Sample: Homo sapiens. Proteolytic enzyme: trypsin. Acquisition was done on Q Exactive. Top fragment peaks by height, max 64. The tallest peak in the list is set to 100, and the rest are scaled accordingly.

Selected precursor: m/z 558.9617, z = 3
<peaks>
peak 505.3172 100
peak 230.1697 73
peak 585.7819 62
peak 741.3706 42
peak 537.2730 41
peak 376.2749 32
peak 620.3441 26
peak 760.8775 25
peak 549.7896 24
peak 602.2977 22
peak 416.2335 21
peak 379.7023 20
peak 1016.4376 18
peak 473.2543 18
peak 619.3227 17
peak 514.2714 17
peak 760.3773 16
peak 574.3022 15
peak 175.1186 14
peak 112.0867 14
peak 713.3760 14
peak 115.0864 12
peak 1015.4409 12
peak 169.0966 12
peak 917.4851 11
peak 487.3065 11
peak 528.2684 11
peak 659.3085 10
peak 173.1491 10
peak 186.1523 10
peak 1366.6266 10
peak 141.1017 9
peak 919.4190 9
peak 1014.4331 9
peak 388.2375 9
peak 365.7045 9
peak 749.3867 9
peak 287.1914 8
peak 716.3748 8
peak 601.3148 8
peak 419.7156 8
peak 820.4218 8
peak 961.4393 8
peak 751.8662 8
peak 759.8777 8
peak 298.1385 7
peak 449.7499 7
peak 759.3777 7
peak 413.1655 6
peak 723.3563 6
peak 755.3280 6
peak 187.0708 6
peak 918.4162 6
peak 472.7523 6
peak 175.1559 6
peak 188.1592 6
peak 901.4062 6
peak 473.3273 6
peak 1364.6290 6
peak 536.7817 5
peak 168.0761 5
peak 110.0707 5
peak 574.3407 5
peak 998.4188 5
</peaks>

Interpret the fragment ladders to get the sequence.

The neutral mass is 1673.863 Da for the 3+ precursor at m/z 558.9617.

For the y series, read from the C-terminus and start from water plus a proton (19.018):
y1 376.2749: +357.2571 = K(+229.16)
y2 505.3172: +129.0423 = E
y3 620.3441: +115.0269 = a mass that would fit D
y4 749.3867: +129.0426 = a mass that would fit E
y5 820.4218: +71.0351 = A
From the final y ion to the whole peptide (MH+): 854.45 = a gap, left open

b ladder from the N-terminus, baseline proton = 1.007:
b1 287.1914: +286.1841 = G with the terminal +229.16
b2 416.2335: +129.0421 = E
b3 473.2543: +57.0208 = G
b4 602.2977: +129.0434 = E

The complement of y 820.4218 lies 253.16 from b 602.2977: a gap that fits P + R (order open)

So far the sequence reads (+229.16)-GEGE[gap 253.16]A[gap 129.0426][gap 115.0269]EK(+229.16), with masses in place of the unread parts.

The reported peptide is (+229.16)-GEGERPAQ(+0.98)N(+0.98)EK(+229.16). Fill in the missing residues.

253.16: RP, 253.154 by calculation
129.0426: Q(+0.98), 129.043 by calculation
115.0269: N(+0.98), 115.027 by calculation
Calculated mass 1673.863 Da; observed 1673.863 Da.

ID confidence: 99%
Fragment assignments:
- 505.3172: y2
- 230.1697: tag ion
- 585.7819: b9 2+
- 741.3706: b5-NH3
- 376.2749: y1
- 620.3441: y3
- 602.2977: b4
- 416.2335: b2
- 379.7023: b5 2+
- 473.2543: b3
- 574.3022: a4
- 112.0867: imm R-NH3
- 169.0966: internal PA
- 487.3065: y2-H2O
- 528.2684: b8 2+
- 141.1017: internal PA-CO
- 388.2375: a2
- 749.3867: y4
- 287.1914: b1
- 419.7156: b6-NH3 2+
- 820.4218: y5
- 298.1385: internal PAQ(+0.98)
- 413.1655: internal PAQ(+0.98)N(+0.98)
- 187.0708: internal EG